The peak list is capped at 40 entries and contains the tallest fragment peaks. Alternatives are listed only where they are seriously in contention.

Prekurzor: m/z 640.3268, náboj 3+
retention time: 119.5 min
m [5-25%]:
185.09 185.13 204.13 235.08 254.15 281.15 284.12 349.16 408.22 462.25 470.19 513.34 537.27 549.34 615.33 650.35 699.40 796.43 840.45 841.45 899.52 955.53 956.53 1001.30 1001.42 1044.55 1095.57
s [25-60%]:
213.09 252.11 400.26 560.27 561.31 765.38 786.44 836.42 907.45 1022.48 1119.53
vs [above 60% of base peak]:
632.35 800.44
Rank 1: NHPLVAPAPDAADLEGFGK
Estimated probability: 0.99
Formula: C86H131N23O27; Monoisotopic mass: 1917.9585 Da; Cleavages seen: 14 of 18; Source protein: Oxidoreductase, short-chain dehydrogenase/reductase family (CT1774, Q8KBL2); Species: Chlorobaculum tepidum; Precursor neutral mass: 1917.959 Da
Peak labels: b6 = 632.35 | b8 = 800.44 | b2 = 252.11 | int PD = 213.09 | y10 = 1022.48 | b5 = 561.31 | y11 = 1119.53 | y9 = 907.45 | y7 = 765.38 | y11^2+ = 560.27 | y8 = 836.42 | y4 = 408.22 | int APD = 284.12 | y6 = 650.35 | y5 = 537.27 | b4 = 462.25 | y2 = 204.13 | b6-NH3 = 615.33 | int PLVAPA = 549.34 | int PDAAD = 470.19 | b2-NH3 = 235.08 | int PD-CO = 185.09 | b3 = 349.16

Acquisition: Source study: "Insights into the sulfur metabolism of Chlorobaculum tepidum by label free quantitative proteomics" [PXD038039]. The sample was prepared from Chlorobaculum tepidum TLS. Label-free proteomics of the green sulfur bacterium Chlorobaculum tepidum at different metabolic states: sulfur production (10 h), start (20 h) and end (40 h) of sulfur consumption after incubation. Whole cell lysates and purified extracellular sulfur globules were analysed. The sample: material: whole cell lysate; time: 40 hours post incubation. Peptides were generated by digestion with trypsin. Which fragmentation method? HCD.